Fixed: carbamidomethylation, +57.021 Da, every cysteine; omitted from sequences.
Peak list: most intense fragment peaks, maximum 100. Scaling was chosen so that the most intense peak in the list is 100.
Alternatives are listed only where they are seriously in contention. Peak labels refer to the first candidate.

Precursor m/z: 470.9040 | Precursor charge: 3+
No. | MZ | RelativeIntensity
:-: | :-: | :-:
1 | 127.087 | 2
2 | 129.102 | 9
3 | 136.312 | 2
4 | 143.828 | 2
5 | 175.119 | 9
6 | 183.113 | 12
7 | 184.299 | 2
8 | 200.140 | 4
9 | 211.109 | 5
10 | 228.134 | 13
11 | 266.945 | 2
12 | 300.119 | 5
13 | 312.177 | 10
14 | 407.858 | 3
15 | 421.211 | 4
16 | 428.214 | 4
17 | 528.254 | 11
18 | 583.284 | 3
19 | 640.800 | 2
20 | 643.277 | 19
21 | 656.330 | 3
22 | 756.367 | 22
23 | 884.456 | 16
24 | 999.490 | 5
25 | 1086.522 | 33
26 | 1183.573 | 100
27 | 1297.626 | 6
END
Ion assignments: 175.119: y1 +R, 312.177: y2 +H, 528.254: y4 +SE, 643.277: y5 +D, 756.367: y6 +L, 884.456: y7 +K, 999.490: y8 +D, 1086.522: y9 +S, 1183.573: y10 +P, 1297.626: y11 +N, 228.134: b2 +IN, 583.284: y10-H2O++, 640.800: y11-NH3++, 211.109: b2-NH3, 200.140: a2, 300.119: PSD internal, 428.214: PSDK internal, 656.330: PSDKLD internal
Top candidate: INPSDKLDSEHR (prob. 99%)
Modifications: none
Matched intensity: 88%
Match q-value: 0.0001
Neutral mass: 1409.690 Da
Order taken from the database: S9-E10

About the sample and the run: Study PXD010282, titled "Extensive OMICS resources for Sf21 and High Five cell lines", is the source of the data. The study covers Spodoptera frugiperda and Trichoplusia ni. Recorded for this sample: strain: High Five; material: cells; extract: tryptic peptides, high pH reversed-phase prefractionated; method: MaxQuant Andromeda peak list, HCD FTMS. Protease for the digest: trypsin. These are deconvoluted peaks, so an ion of higher charge, the precursor included, can appear at its 1+ m/z.